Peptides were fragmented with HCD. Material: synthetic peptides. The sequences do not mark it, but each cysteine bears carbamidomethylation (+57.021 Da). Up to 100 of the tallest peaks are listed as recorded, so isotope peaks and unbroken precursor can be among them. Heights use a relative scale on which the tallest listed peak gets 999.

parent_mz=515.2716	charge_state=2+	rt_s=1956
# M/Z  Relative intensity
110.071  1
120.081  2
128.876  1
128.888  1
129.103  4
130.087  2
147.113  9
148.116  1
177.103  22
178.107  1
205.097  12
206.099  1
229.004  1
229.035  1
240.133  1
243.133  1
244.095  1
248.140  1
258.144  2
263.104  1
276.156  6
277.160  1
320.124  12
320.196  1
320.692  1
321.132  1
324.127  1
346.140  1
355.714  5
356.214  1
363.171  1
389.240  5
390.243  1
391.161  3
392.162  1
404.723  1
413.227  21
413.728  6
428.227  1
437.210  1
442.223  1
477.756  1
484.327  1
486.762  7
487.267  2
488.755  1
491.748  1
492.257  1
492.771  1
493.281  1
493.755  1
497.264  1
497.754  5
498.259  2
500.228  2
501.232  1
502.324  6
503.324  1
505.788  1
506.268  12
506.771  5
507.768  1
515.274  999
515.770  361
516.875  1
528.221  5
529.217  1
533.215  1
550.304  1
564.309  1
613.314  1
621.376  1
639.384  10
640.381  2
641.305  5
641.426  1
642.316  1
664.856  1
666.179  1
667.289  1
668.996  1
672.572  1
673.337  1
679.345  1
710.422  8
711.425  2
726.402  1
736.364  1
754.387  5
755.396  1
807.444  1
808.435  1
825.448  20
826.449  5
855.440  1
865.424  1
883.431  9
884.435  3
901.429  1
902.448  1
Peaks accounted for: 147.11 [y1 +K]; 276.16 [y2 +E]; 389.24 [y3 +L]; 502.32 [y4 +L]; 639.38 [y5 +H]; 320.20 [y5 2+]; 710.42 [y6 +A]; 355.71 [y6 2+]; 825.45 [y7 +D]; 413.23 [y7 2+]; 486.76 [y8 2+ +F]; 205.10 [b2 +GF]; 320.12 [b3 +D]; 391.16 [b4 +A]; 528.22 [b5 +H]; 641.31 [b6 +L]; 754.39 [b7 +L]; 883.43 [b8 +E]; 442.22 [b8 2+]; 129.10 [y1-H2O]; 130.09 [y1-NH3]; 258.14 [y2-H2O]; 621.38 [y5-H2O]; 807.44 [y7-H2O]; 477.76 [y8-H2O 2+]; 865.42 [b8-H2O]; 177.10 [a2]; 500.23 [a5]; 613.31 [a6]; 855.44 [a8]; 506.27 [prec-H2O 2+]; 515.27 [prec 2+]; 243.13 [internal-LE]; 263.10 [internal-FD]; 493.28 [internal-HLLE]; 110.07 [immonium H]; 120.08 [immonium F]; 148.12 [y1 iso1]; 178.11 [a2 iso1]; 206.10 [b2 iso1]; 277.16 [y2 iso1]; 356.21 [y6 2+ iso1]; 390.24 [y3 iso1]; 392.16 [b4 iso1]; 413.73 [y7 2+ iso1]; 487.27 [y8 2+ iso1]; 501.23 [a5 iso1]; 503.32 [y4 iso1]; 506.77 [prec-H2O 2+ iso1]; 711.43 [y6 iso1]; 755.40 [b7 iso1]; 826.45 [y7 iso1]; 884.44 [b8 iso1]
Proposed peptide: GFDAHLLEK
Probability: 99%
Calculated mass: 1028.5291 Da
Precursor neutral mass: 1028.529 Da
Stretches of unproven order: none